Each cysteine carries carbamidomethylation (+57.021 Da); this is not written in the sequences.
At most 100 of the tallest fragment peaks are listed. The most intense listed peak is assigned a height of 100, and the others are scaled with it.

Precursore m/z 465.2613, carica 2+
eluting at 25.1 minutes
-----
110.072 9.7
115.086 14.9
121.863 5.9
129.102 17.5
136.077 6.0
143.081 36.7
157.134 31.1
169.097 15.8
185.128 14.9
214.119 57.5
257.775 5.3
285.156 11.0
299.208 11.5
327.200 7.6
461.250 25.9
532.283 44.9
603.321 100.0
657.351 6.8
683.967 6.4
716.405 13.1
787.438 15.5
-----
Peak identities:
| m/z | ion |
|---|---|
| 461.250 | y5 |
| 532.283 | y6 |
| 603.321 | y7 |
| 716.405 | y8 |
| 787.438 | y9 |
| 143.081 | b2 |
| 214.119 | b3 |
| 327.200 | b4 |
| 115.086 | a2 |
| 299.208 | a4 |
| 157.134 | internal AI-CO |
| 185.128 | internal AI |
Possible peptides:
1. AAAIAATAGGR, secure, 99%
Modifications: none | Calculated monoisotopic mass: 928.5090 Da | Error: -1.1 ppm | Matched intensity: 82% | Bonds covered: 5 of 10 | Protein match: Troponin T (RvY_02526, A0A1D1UKS4) | Taxon: Ramazzottius varieornatus | Measured neutral mass: 928.508 Da | Order not shown by the fragments: T7-R11

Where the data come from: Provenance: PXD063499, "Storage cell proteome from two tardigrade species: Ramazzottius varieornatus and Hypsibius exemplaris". The study's record names Ramazzottius varieornatus and Hypsibius exemplaris. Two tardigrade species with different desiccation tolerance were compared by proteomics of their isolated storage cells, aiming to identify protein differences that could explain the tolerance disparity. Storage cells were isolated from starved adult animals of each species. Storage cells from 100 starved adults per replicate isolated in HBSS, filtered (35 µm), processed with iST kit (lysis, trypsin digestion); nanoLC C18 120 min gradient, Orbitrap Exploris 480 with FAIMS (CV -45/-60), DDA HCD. Conditions of this sample: material: storage cells; treatment: starved 48 h. The sample was digested using trypsin. Fragmentation was carried out by HCD, with Orbitrap Exploris 480 as the instrument.